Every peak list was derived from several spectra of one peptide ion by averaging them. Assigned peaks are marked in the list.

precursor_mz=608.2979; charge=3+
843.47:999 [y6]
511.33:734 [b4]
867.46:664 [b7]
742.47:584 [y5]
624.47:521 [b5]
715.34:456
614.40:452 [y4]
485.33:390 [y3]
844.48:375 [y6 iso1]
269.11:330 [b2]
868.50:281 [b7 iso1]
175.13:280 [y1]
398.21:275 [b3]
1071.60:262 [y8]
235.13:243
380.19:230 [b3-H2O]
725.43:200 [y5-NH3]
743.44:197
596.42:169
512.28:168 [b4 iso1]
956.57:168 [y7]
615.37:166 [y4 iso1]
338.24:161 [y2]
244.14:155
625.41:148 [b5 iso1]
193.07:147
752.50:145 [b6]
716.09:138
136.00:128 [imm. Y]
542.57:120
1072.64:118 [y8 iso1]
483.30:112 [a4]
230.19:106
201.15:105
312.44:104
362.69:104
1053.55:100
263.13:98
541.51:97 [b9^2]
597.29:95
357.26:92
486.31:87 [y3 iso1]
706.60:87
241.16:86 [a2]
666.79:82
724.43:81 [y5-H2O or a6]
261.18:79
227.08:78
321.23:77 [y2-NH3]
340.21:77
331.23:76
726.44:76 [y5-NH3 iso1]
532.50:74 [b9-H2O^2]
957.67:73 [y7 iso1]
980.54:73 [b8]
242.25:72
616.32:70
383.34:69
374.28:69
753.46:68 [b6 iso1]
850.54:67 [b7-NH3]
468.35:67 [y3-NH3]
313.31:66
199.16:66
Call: HMEILQDLTQEFYR
Match confidence: 99%
Other contenders: none close
PTMs: none; Stretches of unproven order: H1-M2

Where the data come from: In terms of species, the sample is from Zea mays. Peptide fragmentation: HCD. Fragment masses are of low resolution, good to about 0.5 m/z.